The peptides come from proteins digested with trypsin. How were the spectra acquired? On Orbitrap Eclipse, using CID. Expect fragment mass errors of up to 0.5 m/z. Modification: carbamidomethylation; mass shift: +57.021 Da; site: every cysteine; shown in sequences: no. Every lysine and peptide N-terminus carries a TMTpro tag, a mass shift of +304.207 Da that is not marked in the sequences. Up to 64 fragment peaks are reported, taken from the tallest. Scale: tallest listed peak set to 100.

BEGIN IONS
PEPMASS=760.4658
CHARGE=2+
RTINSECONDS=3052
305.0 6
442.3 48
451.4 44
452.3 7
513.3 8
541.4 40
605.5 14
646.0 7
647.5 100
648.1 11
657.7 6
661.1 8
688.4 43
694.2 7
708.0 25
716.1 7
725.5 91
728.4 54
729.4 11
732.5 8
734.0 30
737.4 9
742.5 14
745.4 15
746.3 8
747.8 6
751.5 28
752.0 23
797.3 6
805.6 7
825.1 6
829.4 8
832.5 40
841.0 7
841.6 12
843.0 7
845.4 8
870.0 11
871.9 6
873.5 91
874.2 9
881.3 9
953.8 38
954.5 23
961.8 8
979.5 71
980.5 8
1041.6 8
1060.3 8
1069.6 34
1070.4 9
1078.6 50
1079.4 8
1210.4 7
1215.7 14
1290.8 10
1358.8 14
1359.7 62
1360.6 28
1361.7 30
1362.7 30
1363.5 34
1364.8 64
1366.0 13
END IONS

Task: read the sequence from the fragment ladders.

Charge 2+ and m/z 760.4658 put the neutral mass of the precursor at 1518.917 Da.

In the y series, reading runs from the C-terminus and begins at water plus a proton (19.018):
y1 451.4: +432.4 = K(+304.21)
y3 647.5: +196.1 = a gap consistent with P + V
y5 832.5: +185.0 = a gap consistent with A + N, or G + Q
y6 979.5: +147.0 = F
y7 1078.6: +99.1 = V
Step from the final y ion to the whole peptide (MH+): 441.3 = H with the terminal +304.21

b ladder, starting at 1.007 for a proton, read from the N-terminus:
b1 442.3: +441.3 = H with the terminal +304.21
b2 541.4: +99.1 = V
b3 688.4: +147.0 = F
b4 745.4: +57.0 = G
b5 873.5: +128.1 = Q
b7 1069.6: +196.1 = a gap consistent with P + V
Difference between MH+ less water and the last b ion: 432.3 = K(+304.21)

The steps fix HVFGQ[gap 196.1]K, where a mass stands for residues that they leave open.

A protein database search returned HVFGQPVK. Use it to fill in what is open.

196.1 Da is PV, whose residues add up to 196.121.
Peptide mass: 1518.917 Da (calculated).

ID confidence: near certain, 99%
Fragment assignments:
- y1+, 451.4
- y3+, 647.5
- y5+, 832.5
- y6+, 979.5
- y7+, 1078.6
- b1+, 442.3
- b2+, 541.4
- b3+, 688.4
- b4+, 745.4
- b5+, 873.5
- b7+, 1069.6
- a2+, 513.3
- a7+, 1041.6
- parent-H2O++, 751.5
- y1+ isotope, 452.3
- b4+ isotope, 746.3
- y6+ isotope, 980.5
- b7+ isotope, 1070.4